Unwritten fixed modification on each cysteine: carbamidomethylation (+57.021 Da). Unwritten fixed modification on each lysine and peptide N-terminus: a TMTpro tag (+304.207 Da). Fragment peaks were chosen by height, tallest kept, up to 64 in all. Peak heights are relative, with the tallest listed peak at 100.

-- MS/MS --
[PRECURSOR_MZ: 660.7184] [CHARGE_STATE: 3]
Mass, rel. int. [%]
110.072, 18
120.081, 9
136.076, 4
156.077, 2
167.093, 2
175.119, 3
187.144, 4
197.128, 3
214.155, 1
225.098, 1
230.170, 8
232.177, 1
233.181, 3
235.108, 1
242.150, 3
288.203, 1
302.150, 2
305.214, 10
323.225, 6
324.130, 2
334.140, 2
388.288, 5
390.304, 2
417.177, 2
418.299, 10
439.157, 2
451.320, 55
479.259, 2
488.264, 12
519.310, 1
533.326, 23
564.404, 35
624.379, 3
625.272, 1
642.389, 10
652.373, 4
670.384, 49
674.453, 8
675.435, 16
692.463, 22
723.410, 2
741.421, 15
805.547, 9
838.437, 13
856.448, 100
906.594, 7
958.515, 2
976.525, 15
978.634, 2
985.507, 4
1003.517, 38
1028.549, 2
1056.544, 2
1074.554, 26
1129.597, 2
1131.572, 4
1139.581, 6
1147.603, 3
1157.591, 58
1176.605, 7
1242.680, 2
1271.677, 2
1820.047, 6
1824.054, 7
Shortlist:
1) IN(deam)HADFATIQIK | firm
Modifications: deamidation on N2
Monoisotopic mass: 1979.1337 Da
Intensity explained: 81%
From protein: Laminin subunit alpha-2 (LAMA2, A0A9F5ICV6)
Residues: 2294-2305
Neutral mass: 1979.133 Da
Order not fixed by the main ion series: none
Fragment ions:
m/z 856.448: b5
m/z 1157.591: b8-H2O
m/z 451.320: y1
m/z 670.384: b3
m/z 1003.517: b6
m/z 564.404: y2
m/z 1074.554: b7
m/z 533.326: b2
m/z 692.463: y3
m/z 110.072: Imm-H
m/z 675.435: y3-NH3
m/z 741.421: b4
m/z 838.437: b5-H2O
m/z 418.299: b1
m/z 642.389: a3
m/z 305.214: whole tag
m/z 805.547: y4
m/z 120.081: Imm-F
m/z 674.453: y3-H2O
m/z 906.594: y5
m/z 652.373: b3-H2O
m/z 985.507: b6-H2O
m/z 242.150: internal IQ
m/z 1056.544: b7-H2O
m/z 439.157: internal N(deam)HAD
m/z 723.410: b4-H2O
m/z 334.140: internal ADF
m/z 390.304: a1
m/z 324.130: internal N(deam)HA
m/z 214.155: internal IQ-CO

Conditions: The sample comes from Python bivittatus. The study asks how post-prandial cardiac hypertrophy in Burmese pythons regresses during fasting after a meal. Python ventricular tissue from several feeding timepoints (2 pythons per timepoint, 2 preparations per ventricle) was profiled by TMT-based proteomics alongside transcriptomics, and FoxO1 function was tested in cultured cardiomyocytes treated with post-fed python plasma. Conditions of this sample: material: heart ventricle tissue; mixed: pooled feeding timepoints (TMT multiplex). Proteolysis was carried out with trypsin. MS/MS acquired on Q Exactive HF-X. The software merged each recognised isotope cluster into one peak at charge 1.